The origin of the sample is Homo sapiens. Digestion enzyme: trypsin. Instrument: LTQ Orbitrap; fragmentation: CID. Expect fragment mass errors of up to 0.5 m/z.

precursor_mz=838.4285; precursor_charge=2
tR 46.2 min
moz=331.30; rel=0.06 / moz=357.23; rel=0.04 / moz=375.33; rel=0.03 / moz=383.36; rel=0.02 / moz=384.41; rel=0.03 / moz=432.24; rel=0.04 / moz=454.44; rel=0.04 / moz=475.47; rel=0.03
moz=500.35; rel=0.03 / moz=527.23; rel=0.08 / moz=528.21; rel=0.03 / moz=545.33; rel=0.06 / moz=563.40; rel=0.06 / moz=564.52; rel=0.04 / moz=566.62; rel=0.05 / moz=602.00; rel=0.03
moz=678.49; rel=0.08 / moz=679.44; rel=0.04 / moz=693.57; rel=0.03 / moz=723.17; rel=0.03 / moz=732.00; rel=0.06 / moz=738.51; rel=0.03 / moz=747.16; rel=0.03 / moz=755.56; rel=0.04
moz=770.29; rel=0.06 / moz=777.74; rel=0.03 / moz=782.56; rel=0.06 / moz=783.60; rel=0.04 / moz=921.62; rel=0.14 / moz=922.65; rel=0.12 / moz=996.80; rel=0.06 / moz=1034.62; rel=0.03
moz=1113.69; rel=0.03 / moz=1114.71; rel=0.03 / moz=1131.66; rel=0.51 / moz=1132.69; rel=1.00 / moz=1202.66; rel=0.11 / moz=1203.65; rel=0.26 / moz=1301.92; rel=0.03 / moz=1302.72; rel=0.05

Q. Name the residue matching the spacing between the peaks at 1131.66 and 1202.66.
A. The gap equals 71.00 and corresponds to alanine (A), which has a residue mass of 71.04.

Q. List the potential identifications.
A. LTC(+57.02)VAPLSGVDFQLR
How sure: 99%
Alternative assignments: none in contention

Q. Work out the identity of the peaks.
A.
m/z 357.23: b3-H2O
m/z 375.33: b3
m/z 527.23: b5-H2O
m/z 528.21: b5-H2O 13C
m/z 545.33: b5
m/z 563.40: y4
m/z 566.62: y10++
m/z 602.00: y11++
m/z 678.49: y5
m/z 679.44: y5 13C
m/z 738.51: b7-NH3
m/z 755.56: b7
m/z 921.62: y8
m/z 1034.62: y9
m/z 1114.71: y10-NH3
m/z 1131.66: y10
m/z 1202.66: y11
m/z 1301.92: y12

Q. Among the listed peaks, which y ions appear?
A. y4, y5, y8, y9, y10, y11 and y12.